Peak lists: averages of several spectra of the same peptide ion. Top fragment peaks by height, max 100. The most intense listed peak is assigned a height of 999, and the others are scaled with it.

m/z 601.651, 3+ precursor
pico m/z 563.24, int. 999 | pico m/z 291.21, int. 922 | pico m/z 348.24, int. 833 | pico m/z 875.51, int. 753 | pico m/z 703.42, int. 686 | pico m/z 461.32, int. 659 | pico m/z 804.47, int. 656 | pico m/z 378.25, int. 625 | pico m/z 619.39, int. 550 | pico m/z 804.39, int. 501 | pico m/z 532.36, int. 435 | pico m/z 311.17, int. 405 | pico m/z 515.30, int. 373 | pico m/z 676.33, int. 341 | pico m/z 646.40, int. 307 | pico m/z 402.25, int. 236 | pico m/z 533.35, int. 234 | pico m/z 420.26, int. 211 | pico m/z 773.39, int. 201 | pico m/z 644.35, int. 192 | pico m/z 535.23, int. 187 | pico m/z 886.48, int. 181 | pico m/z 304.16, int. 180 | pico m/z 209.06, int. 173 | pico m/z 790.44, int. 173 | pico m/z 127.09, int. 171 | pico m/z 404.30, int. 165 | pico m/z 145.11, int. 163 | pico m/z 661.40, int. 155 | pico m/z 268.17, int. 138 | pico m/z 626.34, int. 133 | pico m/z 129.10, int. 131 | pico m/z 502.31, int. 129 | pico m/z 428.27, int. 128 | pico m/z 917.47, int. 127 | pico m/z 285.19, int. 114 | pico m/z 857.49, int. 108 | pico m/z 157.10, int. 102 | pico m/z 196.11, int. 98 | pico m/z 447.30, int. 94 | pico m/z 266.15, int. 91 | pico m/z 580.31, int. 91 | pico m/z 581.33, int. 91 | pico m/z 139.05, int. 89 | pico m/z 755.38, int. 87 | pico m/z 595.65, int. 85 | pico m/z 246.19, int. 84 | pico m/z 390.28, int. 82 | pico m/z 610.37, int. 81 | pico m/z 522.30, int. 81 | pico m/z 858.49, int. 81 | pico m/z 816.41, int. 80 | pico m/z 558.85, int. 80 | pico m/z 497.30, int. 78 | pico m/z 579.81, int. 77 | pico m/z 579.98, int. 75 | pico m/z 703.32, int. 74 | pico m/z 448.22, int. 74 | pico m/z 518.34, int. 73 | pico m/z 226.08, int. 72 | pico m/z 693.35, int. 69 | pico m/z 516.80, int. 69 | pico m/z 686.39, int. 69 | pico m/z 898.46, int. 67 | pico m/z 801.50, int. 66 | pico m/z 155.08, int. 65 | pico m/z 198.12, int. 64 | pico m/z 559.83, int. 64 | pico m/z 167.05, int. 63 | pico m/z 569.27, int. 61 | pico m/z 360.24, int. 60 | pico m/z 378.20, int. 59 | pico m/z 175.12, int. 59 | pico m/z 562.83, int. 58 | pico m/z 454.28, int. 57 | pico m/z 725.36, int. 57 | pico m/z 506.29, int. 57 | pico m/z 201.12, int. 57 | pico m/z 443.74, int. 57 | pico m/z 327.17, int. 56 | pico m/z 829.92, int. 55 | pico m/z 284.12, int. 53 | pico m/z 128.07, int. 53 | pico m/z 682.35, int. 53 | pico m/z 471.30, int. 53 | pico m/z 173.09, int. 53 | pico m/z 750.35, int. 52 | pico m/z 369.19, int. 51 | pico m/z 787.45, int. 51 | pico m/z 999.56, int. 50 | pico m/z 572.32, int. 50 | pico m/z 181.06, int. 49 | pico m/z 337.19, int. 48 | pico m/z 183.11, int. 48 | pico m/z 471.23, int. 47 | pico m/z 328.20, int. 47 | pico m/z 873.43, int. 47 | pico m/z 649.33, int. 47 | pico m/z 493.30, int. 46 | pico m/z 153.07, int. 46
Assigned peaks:
cleaved tag 145.11
y1 291.21
y2-H2O 360.24
y5-H2O^2 378.20
y2 378.25
y6^2 443.74
b3 448.22
y3-H2O 497.30
y3 515.30
b4 563.24
parent-H2O^3 595.65
y4-H2O 626.34
y4 644.35
b5 676.33
y5-H2O 755.38
y5 773.39
b6 804.39
y6 886.48
b7 917.47
y7 999.56
Best candidate: (itraq4)-SSEDIQILEEHSK(itraq4) [almost certain]
Mods: an iTRAQ 4-plex tag on the N-terminus and an iTRAQ 4-plex tag on K13
Chemical formula: C71[13C]6H127N19[15N]2O28
Intensity explained: 32%
Backbone bonds with an ion: 10 of 12

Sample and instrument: organism=Plasmodium falciparum. The data were collected using HCD fragmentation.